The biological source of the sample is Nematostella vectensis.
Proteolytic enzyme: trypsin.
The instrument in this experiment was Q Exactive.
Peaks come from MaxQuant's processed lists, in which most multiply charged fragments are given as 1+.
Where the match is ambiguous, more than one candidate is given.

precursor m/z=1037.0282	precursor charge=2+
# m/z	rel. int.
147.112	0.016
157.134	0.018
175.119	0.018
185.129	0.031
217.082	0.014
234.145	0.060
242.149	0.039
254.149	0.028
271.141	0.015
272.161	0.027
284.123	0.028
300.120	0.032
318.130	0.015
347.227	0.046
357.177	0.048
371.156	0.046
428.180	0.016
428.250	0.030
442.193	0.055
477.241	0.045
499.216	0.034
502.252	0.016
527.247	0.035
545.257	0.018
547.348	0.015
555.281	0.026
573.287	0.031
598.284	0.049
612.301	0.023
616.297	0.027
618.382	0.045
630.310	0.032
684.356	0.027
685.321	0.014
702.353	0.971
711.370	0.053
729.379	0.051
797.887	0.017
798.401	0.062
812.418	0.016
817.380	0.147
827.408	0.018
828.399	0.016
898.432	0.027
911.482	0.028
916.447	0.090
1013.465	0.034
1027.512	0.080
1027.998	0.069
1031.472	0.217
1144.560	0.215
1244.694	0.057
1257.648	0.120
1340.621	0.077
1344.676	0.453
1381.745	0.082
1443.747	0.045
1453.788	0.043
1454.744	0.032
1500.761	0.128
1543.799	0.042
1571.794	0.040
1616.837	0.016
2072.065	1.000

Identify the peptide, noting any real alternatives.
{"AISETAGVSLLDVDPGASTNR": "firm"}

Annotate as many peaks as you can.
a2 (157.134), y1 (175.119), b2 (185.129), int SE (217.082), b3-H2O (254.149), b3 (272.161), int SET-H2O (300.120), int SET (318.130), y4 (477.241), b5 (502.252), b6-H2O (555.281), b6 (573.287), b7-H2O (612.301), b7 (630.310), y7-NH3 (685.321), y7 (702.353), b8-H2O (711.370), b8 (729.379), b9-H2O (798.401), y8 (817.380), y9-H2O (898.432), b10-H2O (911.482), y9 (916.447), y10-H2O (1013.465), y10 (1031.472), y11 (1144.560), y12 (1257.648), y13 (1344.676), y14 (1443.747), y15 (1500.761), y16 (1571.794)